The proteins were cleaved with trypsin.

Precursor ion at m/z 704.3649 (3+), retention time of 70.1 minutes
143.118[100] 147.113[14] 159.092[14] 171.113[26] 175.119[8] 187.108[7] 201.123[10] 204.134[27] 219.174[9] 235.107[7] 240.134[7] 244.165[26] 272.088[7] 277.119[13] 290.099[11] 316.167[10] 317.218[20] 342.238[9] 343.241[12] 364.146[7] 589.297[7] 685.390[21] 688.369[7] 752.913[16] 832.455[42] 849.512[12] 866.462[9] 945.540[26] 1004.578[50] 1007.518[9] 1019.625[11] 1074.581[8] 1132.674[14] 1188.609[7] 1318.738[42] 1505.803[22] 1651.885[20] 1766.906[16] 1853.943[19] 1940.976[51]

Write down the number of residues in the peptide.
19 residues.

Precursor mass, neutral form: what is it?
In daltons, 2110.073, from (m/z − 1.00728) × 3.

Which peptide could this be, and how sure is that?
GLSSDFWGEKPNLSYIIGK
Estimated confidence: almost certain, 99%
Other candidates: none found

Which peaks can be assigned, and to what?
a2	143.118
y1	147.113
immonium W	159.092
b2	171.113
y2-17	187.108
internal LS	201.123
y2	204.134
b3-18	240.134
internal SSD-18	272.088
internal SSD	290.099
y3	317.218
internal PNLSYI	688.369
y13(2+)	752.913
y9	1004.578
y10	1132.674
y12	1318.738
y14	1651.885
y15	1766.906
y16	1853.943
y17	1940.976

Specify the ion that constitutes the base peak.
m/z 143.118 = a2; the first 2 residues (GL), charge 1+, minus CO.

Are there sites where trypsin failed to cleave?
It has none.

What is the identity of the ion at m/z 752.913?
m/z 752.913 is y13(2+): the last 13 residues (WGEKPNLSYIIGK), charge 2+.